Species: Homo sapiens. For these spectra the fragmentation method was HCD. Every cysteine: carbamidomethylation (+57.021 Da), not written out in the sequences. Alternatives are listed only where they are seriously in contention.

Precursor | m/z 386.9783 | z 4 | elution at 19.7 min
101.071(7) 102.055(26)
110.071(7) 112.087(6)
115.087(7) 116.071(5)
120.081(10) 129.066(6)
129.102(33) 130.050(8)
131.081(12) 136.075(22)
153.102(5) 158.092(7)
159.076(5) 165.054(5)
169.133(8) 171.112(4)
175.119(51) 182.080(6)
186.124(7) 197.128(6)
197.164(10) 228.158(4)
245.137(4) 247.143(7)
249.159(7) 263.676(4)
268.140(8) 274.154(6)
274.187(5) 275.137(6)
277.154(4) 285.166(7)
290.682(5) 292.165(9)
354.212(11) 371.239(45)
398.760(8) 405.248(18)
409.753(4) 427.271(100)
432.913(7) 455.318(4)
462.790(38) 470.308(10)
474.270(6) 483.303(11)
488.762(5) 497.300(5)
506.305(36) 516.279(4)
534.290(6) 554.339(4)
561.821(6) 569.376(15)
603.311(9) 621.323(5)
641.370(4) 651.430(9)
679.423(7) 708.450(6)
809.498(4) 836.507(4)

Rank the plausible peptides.
KYLESAGARVVPVR 99%

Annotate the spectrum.
101.071: AG-CO internal
102.055: immonium E
112.087: immonium R-NH3
129.066: AG internal
131.081: SA-CO internal
136.075: immonium Y
158.092: y1-NH3
159.076: SA internal
169.133: VP-CO internal
175.119: y1
186.124: y3^2
197.128: VP internal
249.159: YL-CO internal
274.154: b2-H2O
274.187: y2
275.137: b2-NH3
277.154: YL internal
285.166: GAR internal
292.165: b2
354.212: y3-NH3
371.239: y3
398.760: y7^2
405.248: b3
427.271: y8^2
462.790: y9^2
470.308: y4
488.762: b9^2
497.300: y10-H2O^2
506.305: y10^2
516.279: b4-H2O
534.290: b4
561.821: y11-H2O^2
569.376: y5
603.311: b5-H2O
621.323: b5
708.450: y6-NH3
836.507: y8-NH3

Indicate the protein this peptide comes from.
Gamma-glutamyl hydrolase (GGH, Q92820), residues 62 to 75.

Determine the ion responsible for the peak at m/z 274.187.
The signal at m/z 274.187 corresponds to y2, namely the last 2 residues (VR), charge 1+.

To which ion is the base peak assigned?
m/z 427.271, ion y8^2, the last 8 residues (GARVVPVR), charge 2+.